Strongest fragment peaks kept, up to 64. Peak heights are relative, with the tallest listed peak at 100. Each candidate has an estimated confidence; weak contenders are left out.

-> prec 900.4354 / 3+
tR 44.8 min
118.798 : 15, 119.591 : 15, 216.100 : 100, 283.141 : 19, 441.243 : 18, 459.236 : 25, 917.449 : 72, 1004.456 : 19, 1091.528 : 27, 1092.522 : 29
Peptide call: SQLPTLEQDGGTPNAVSSPGMSQELR
Est. probability: 60%
Ion assignments: 216.100 b2, 283.141 internal PNA, 459.236 y8 2+, 917.449 y8, 1091.528 y10, 1092.522 y10 13C

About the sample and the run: In terms of species, the sample is from Mus musculus. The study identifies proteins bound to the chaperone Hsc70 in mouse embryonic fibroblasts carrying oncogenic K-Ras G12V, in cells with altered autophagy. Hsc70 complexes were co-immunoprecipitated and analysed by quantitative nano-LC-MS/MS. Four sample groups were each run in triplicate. Recorded for this sample: strain: mouse embryonic fibroblasts, K-Ras G12V; material: cells; extract: Hsc70 co-immunoprecipitation. For digestion, trypsin was used. Source instrument: Q Exactive.